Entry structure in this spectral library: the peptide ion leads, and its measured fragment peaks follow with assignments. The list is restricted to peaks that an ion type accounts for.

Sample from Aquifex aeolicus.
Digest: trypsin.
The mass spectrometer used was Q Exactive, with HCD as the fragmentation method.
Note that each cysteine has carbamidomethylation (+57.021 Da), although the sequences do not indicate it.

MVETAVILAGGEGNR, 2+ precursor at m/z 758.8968
203.121 <41> a2
231.116 <33> b2
244.092 <21> internal-GGE
514.228 <28> b5-H2O
532.244 <37> b5
589.269 <71> y6
631.315 <16> b6
660.306 <65> y7
773.389 <92> y8
886.473 <100> y9
985.544 <71> b10
1056.582 <27> y11
1157.615 <35> y12
1286.677 <32> y13
Probability correct: 0.90

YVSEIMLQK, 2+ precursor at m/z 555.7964
217.082 <9> internal-SE
235.144 <100> a2
242.150 <4> internal-LQ
257.162 <5> y2-H2O
258.144 <11> y2-NH3
263.139 <17> b2
275.171 <11> y2
330.166 <15> internal-SEI
388.255 <12> y3
461.207 <14> b4-H2O
519.296 <12> y4
574.289 <6> b5-H2O
632.379 <10> y5
761.425 <5> y6
831.426 <4> y7-NH3
848.453 <78> y7
947.524 <8> y8
Probability correct: 0.99

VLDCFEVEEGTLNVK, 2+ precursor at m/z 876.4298
185.164 <82> a2
200.139 <35> internal-LN-CO
201.123 <44> internal-LD-CO
213.159 <61> b2
215.139 <27> internal-TL
228.134 <55> internal-LN
229.118 <43> internal-LD
276.065 <41> internal-DC
328.187 <54> b3
360.226 <21> y3
631.378 <43> y6
760.427 <23> y7
889.463 <89> y8
988.530 <90> y9
1117.579 <100> y10
1264.651 <54> y11
1539.686 <51> y13
Probability correct: 0.99